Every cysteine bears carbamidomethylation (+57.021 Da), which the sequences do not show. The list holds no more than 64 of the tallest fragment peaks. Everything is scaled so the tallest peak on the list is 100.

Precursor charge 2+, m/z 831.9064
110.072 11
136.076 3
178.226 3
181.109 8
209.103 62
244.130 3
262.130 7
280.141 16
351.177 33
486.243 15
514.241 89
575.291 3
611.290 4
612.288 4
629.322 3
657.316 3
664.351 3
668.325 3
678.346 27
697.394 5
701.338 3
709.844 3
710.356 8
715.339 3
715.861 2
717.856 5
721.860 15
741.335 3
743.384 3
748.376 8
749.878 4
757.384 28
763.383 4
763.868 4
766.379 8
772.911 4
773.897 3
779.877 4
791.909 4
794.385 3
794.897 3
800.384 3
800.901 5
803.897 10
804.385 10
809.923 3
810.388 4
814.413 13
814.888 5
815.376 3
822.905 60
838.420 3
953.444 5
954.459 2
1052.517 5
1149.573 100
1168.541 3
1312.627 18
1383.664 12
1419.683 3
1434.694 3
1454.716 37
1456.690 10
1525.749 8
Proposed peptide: HAAAYPGGIDRFVSAM, probability 99%
Chemical formula: C74H111N21O21S
Calculated mass: 1661.7984 Da
Error: -0.1 ppm
Share of listed intensity explained: 79%
Order not shown by the fragments: G8-I9, R11-V13
Ions assigned: y6 = 710.36, y10 = 1052.52, y11 = 1149.57, y11^2 = 575.29, y12 = 1312.63, y13 = 1383.66, y14 = 1454.72, y15 = 1525.75, y15^2 = 763.38, b2 = 209.10, b3 = 280.14, b4 = 351.18, b5 = 514.24, b6 = 611.29, b7 = 668.33, b9 = 838.42, b10 = 953.44, b13^2 = 678.35, b14^2 = 721.86, b15^2 = 757.38, b3-H2O = 262.13, b15-H2O^2 = 748.38, a2 = 181.11, a5 = 486.24, precursor-H2O^2 = 822.91, immonium H = 110.07, immonium Y = 136.08

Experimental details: Recorded for this sample: run type: standard. Acquired with HCD fragmentation. Origin: chemical peptide synthesis.